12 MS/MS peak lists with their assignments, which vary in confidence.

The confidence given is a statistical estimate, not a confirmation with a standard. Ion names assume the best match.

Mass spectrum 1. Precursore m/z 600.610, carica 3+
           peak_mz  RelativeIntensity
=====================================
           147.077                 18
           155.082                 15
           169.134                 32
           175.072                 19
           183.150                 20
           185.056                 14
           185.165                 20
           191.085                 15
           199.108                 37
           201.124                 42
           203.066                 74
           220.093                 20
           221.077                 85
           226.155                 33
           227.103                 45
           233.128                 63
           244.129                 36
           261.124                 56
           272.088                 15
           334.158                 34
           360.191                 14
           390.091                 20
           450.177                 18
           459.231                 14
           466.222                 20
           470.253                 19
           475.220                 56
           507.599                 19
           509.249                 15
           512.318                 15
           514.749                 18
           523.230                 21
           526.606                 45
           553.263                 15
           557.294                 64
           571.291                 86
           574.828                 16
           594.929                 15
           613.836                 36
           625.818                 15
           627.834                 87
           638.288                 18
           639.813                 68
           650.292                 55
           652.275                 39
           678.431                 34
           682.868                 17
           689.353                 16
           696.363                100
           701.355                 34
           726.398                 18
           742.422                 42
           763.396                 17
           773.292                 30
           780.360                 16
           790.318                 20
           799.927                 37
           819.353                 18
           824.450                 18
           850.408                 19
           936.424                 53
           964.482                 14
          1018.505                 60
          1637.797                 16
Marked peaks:
221.077	y2 +SD
1018.505	b8
639.813	b10 2+ +PY
689.353	b11 2+ +V
203.066	y2-H2O
169.134	a2
594.929	precursor-NH3 3+
Proposed peptide: VPKHEYTYPYVDSSD (highly likely)
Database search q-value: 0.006 | Source protein: Sprouty-related, EVH1 domain-containing protein 2 (Spred2, Q924S7) | Protein positions: 254-268 | Organism: Mus musculus

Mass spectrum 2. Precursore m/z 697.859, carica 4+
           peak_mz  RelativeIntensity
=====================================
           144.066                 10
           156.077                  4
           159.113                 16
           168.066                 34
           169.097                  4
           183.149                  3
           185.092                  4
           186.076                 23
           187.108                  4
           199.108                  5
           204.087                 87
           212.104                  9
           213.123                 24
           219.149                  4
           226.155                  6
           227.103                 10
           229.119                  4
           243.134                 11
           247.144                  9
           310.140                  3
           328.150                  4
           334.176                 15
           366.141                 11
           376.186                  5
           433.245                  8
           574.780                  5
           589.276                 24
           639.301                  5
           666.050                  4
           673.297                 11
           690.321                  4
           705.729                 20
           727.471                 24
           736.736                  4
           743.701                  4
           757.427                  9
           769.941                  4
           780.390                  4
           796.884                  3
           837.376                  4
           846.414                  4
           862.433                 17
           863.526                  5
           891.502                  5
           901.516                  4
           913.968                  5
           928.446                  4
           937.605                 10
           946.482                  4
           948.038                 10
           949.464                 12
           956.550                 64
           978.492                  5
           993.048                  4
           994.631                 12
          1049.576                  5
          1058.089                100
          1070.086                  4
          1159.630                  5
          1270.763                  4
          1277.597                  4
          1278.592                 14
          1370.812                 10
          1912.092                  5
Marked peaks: nothing assigned
Proposed peptide: no reliable match

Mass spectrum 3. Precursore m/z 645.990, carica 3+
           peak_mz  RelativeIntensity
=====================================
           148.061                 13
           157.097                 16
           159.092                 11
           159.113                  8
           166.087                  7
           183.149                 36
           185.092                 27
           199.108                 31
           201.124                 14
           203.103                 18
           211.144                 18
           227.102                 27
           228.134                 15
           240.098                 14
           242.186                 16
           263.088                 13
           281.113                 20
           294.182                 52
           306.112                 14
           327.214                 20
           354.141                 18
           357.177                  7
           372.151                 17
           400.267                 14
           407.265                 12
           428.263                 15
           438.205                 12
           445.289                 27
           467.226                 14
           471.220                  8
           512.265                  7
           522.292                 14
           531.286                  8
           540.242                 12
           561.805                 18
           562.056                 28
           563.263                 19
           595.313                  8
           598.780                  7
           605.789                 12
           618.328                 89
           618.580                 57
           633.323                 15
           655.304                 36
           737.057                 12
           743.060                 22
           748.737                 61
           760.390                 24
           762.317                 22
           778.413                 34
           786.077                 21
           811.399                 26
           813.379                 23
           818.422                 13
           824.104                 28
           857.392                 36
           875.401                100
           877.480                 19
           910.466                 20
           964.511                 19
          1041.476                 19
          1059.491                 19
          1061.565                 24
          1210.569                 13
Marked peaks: nothing assigned
Proposed peptide: no peptide assigned

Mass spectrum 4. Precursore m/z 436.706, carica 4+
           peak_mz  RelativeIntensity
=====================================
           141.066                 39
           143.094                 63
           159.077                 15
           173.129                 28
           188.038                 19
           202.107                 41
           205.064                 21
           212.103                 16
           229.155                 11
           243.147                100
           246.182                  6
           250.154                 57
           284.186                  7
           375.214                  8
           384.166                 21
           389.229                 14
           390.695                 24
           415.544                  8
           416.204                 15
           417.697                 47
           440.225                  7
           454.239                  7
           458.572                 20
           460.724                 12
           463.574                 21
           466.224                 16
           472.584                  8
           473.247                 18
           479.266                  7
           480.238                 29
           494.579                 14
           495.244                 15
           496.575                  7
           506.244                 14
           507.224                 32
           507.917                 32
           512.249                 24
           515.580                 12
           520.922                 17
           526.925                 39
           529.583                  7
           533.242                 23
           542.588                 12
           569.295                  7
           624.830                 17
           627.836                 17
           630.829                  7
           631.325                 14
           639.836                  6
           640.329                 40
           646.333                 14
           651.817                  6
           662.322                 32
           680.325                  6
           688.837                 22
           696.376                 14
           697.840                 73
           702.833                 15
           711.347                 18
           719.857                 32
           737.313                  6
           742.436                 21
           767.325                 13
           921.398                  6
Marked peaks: nothing assigned
Proposed peptide: no peptide assigned

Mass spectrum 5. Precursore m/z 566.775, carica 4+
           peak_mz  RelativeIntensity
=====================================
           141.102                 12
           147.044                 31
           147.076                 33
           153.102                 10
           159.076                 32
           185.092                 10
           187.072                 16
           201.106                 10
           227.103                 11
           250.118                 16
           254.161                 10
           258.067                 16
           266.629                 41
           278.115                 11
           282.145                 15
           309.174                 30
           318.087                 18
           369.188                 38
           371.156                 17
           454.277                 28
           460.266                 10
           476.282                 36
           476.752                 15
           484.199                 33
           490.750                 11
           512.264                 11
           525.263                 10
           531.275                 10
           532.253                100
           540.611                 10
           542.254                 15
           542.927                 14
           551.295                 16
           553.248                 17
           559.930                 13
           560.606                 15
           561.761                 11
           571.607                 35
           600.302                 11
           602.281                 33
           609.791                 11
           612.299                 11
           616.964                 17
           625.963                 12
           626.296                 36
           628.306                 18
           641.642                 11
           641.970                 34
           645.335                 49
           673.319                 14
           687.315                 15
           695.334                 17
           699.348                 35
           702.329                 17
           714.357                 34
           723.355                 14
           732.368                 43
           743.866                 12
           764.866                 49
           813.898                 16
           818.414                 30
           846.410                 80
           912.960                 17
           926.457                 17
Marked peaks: nothing assigned
Proposed peptide: none found

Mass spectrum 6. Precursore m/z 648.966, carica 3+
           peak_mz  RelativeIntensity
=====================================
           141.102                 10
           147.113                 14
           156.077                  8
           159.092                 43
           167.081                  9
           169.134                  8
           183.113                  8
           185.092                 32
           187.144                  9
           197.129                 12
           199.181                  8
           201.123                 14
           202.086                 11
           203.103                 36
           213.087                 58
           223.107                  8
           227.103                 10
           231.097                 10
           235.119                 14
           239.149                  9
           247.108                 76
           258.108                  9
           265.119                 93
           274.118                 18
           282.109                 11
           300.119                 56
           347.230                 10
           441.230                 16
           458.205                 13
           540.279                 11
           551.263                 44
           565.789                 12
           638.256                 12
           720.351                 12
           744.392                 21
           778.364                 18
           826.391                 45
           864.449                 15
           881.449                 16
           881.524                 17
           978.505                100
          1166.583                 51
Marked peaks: nothing assigned
Proposed peptide: no reliable match

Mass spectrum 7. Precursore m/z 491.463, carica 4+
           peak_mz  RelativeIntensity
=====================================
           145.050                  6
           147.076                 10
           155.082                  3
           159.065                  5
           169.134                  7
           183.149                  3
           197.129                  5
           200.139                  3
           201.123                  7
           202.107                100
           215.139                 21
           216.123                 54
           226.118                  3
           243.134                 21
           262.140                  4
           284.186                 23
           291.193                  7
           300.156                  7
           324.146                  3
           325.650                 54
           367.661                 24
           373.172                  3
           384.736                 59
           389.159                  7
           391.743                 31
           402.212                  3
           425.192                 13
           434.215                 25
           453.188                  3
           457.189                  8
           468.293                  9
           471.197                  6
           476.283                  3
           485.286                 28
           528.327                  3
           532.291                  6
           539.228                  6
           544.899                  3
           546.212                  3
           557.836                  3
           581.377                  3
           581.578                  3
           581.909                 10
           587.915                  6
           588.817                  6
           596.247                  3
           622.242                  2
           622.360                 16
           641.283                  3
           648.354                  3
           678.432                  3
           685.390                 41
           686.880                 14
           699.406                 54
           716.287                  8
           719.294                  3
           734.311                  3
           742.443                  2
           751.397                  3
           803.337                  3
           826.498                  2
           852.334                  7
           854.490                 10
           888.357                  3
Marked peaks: nothing assigned
Proposed peptide: not identified

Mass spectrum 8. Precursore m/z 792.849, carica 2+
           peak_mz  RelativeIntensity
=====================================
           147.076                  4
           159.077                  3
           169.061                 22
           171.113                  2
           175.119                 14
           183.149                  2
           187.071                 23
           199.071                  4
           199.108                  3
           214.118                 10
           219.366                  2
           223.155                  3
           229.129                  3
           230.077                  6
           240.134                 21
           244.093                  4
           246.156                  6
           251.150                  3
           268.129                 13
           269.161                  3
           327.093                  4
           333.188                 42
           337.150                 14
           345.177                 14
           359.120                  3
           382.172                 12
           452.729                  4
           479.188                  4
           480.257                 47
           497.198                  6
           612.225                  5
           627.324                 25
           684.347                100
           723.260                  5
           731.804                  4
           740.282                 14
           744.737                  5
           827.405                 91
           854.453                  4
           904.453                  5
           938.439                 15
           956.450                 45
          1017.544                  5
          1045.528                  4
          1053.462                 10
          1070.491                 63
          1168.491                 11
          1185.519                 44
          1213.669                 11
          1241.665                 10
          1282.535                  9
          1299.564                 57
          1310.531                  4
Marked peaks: nothing assigned
Proposed peptide: unidentified

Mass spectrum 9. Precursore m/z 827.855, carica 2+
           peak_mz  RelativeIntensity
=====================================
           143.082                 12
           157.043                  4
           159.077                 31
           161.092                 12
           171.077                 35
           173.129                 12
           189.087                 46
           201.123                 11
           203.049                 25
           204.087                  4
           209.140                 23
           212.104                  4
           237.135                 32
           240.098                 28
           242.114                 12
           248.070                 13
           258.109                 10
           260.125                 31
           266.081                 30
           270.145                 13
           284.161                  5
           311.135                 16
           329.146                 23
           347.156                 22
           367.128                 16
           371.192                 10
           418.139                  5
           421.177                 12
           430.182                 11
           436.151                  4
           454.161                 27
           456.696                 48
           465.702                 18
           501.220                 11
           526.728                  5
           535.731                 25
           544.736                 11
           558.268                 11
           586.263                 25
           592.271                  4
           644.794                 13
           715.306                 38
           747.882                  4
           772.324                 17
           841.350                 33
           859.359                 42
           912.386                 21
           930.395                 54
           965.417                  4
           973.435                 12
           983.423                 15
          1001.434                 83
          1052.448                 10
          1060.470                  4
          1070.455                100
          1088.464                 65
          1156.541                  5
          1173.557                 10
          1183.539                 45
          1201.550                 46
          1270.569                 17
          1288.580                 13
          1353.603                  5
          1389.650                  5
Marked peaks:
266.081	y2 +C[Carbamidomethyl]S
367.128	y3 +T
454.161	y4 +S
421.177	y8 2+
1201.550	b10
1288.580	b11 +S
644.794	b11 2+
248.070	y2-H2O
436.151	y4-H2O
1183.539	b10-H2O
592.271	b10-H2O 2+
1270.569	b11-H2O
1173.557	a10
Proposed peptide: [Gln->pyro-Glu]-QRILC[Carbamidomethyl]C[Carbamidomethyl]GSKDSTC[Carbamidomethyl]S (highly likely)
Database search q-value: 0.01 | Source protein: Killer cell lectin-like receptor subfamily G member 1 (Klrg1, O88713) | Protein positions: 57-70 | Organism: Mus musculus

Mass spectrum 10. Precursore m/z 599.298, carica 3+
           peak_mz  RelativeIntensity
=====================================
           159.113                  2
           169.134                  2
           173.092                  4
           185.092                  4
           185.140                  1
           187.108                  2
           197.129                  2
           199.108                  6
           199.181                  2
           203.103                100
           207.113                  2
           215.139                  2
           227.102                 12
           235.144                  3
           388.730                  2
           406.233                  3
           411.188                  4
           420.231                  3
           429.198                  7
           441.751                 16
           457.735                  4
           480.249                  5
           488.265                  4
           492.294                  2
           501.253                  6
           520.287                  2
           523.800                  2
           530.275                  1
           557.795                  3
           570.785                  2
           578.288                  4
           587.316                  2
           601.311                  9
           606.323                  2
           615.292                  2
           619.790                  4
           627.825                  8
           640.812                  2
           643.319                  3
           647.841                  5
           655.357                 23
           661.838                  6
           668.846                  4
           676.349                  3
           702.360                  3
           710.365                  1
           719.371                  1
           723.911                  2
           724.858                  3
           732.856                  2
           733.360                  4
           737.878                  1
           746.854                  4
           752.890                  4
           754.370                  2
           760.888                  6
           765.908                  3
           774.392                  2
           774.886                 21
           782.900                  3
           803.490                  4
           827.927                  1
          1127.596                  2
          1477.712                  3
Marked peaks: nothing assigned
Proposed peptide: unknown

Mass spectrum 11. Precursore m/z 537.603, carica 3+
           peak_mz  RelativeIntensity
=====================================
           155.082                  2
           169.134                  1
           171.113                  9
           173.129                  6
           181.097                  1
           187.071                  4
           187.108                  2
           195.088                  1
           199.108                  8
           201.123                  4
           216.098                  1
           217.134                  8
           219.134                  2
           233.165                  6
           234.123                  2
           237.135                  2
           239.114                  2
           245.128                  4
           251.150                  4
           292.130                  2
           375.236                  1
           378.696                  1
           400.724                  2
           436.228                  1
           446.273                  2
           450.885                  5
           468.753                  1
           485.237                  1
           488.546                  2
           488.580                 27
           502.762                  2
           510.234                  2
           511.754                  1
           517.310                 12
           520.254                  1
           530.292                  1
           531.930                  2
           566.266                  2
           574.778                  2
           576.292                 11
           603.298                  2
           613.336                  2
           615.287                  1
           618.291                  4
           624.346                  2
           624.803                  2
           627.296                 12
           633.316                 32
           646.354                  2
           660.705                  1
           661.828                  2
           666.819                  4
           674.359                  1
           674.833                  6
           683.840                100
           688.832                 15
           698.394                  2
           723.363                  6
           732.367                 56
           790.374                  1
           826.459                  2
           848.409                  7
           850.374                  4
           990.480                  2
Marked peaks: nothing assigned
Proposed peptide: not identified

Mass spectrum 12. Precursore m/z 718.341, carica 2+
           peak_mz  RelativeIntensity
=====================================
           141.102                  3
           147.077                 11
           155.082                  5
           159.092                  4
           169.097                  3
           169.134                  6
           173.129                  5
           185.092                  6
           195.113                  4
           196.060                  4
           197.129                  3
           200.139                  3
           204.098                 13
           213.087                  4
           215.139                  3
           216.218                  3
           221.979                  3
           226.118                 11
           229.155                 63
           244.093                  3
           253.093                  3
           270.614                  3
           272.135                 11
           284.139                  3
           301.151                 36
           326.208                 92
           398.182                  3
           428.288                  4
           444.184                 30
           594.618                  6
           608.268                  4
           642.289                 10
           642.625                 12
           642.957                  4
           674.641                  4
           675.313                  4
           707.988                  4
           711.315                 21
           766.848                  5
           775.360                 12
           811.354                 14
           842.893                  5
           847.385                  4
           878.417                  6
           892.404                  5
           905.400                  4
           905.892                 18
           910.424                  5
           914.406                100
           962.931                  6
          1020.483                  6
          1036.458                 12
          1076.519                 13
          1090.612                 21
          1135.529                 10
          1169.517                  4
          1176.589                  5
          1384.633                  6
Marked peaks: nothing assigned
Proposed peptide: no reliable match

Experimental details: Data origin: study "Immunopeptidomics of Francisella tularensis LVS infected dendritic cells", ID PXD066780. MHC-II (I-Ab) complexes were immunoprecipitated with Y-3P antibody, acid-eluted and cleaned by SCX and C18 solid-phase extraction. Bacterial pellets were lysed in SDC and digested with Lys-C/trypsin. Nano-LC C18 reversed phase with positive-mode HCD DDA on a Q Exactive. Digestion: none; peptides measured without protease treatment. MS used: Q Exactive.